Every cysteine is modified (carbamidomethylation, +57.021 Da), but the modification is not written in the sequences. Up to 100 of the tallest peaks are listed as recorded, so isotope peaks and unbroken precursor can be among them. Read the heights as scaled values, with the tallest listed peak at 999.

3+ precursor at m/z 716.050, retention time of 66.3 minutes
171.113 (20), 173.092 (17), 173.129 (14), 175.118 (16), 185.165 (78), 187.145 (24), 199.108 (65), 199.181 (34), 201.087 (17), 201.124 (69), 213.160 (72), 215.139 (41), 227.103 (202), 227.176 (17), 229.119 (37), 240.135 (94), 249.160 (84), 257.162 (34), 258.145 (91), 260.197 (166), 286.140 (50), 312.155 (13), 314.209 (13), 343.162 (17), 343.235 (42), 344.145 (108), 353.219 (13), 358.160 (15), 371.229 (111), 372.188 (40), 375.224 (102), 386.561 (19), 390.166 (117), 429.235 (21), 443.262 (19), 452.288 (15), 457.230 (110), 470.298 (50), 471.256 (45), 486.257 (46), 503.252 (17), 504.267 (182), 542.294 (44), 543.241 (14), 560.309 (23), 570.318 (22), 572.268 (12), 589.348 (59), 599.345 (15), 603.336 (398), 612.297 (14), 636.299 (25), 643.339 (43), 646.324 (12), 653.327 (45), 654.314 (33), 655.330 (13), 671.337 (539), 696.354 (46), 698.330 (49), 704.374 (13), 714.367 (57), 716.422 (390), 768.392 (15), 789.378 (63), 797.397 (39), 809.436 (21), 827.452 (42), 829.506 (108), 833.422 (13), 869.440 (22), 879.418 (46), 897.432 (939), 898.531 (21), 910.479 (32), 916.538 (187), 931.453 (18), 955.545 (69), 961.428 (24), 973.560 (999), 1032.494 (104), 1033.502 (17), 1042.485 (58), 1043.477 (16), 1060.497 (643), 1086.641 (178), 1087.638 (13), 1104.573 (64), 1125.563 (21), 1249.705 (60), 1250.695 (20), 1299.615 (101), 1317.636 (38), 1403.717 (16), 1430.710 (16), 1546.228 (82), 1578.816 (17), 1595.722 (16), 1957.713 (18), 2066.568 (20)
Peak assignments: 260.197 -> y2 +IK, 375.224 -> y3 +D, 504.267 -> y4 +E, 603.336 -> y5 +V, 829.506 -> y7 +LI, 916.538 -> y8 +S, 973.560 -> y9 +G, 1086.641 -> y10 +I, 1249.705 -> y11 +Y, 257.162 -> b2 +KQ, 372.188 -> b3 +D, 471.256 -> b4 +V, 542.294 -> b5 +A, 671.337 -> b6 +E, 768.392 -> b7 +P, 897.432 -> b8 +E, 1060.497 -> b9 +Y, 1317.636 -> b12 +IGS, 1430.710 -> b13 +L, 486.257 -> y4-H2O, 898.531 -> y8-H2O, 955.545 -> y9-H2O, 240.135 -> b2-NH3, 653.327 -> b6-H2O, 654.314 -> b6-NH3, 879.418 -> b8-H2O, 1042.485 -> b9-H2O, 1299.615 -> b12-H2O, 443.262 -> a4, 643.339 -> a6, 869.440 -> a8, 1032.494 -> a9, 171.113 -> internal-VA, 173.092 -> internal-AE-CO, 173.129 -> internal-SL-CO, 185.165 -> internal-IV-CO, 199.108 -> internal-EP-CO, 199.181 -> internal-LI-CO, 201.087 -> internal-AE, 201.124 -> internal-SL, 213.160 -> internal-IV, 227.103 -> internal-EP, 227.176 -> internal-LI, 229.119 -> internal-VE, 258.145 -> internal-IGS, 286.140 -> internal-DVA, 314.209 -> internal-SLI, 343.162 -> internal-QDV, 344.145 -> internal-VED, 358.160 -> internal-EDI, 371.229 -> internal-IGSL, 390.166 -> internal-PEY, 457.230 -> internal-IVED, 503.252 -> internal-PEYI, 1033.502 -> a9 isotope, 1087.638 -> y10 isotope
Rank 1: KQDVAEPEYIGSLIVEDIK
Chance of being right: 99%
Modifications: none
Formula: C96H156N22O33
Theoretical neutral mass: 2145.1205 Da
Backbone bonds with an ion: 16 of 18
Precursor neutral mass: 2145.128 Da
Order taken from the database: K1-Q2, I18-K19

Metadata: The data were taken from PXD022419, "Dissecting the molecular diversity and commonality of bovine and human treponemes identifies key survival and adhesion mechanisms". Recorded for this sample: organism: Treponema phagedenis; material: cell pellet. Enzymatic digestion was performed using trypsin. Source instrument: Q Exactive.